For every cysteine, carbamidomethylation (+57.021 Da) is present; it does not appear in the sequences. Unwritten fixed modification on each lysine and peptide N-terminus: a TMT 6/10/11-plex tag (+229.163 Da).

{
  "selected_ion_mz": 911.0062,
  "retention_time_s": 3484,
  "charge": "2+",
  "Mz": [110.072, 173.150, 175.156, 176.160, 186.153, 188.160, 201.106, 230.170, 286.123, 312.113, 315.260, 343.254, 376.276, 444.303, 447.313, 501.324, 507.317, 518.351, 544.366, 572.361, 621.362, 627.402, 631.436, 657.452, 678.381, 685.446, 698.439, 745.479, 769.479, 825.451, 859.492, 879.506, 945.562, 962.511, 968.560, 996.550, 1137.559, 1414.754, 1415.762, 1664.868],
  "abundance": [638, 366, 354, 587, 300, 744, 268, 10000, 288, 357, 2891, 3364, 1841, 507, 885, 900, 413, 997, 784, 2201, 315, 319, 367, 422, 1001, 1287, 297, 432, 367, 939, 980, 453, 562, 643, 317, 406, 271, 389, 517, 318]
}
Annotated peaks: whole tag = 230.170; a1 = 315.260; b1 = 343.254; y1 = 376.276; y2 = 447.313; y3-NH3 = 501.324; y3 = 518.351; y4 = 631.436; y5 = 745.479; y7 = 945.562; y12-CH4SO = 1414.754; y12-CH4SO isotope = 1415.762
Potential peptides:
1. LPM[Oxidation]GMTAENLAAK (50%)
2. LPMGM[Oxidation]TAENLAAK (50%)
Source protein: 3-ketoacyl-CoA thiolase, mitochondrial (Acaa2, Q8BWT1)
Organism: Mus musculus
Observed mass: 1819.998 Da

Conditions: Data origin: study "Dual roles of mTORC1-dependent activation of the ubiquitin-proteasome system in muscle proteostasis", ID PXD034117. Source organism: Mus musculus. Digestion enzyme: trypsin. The measurements were made on Q Exactive HF.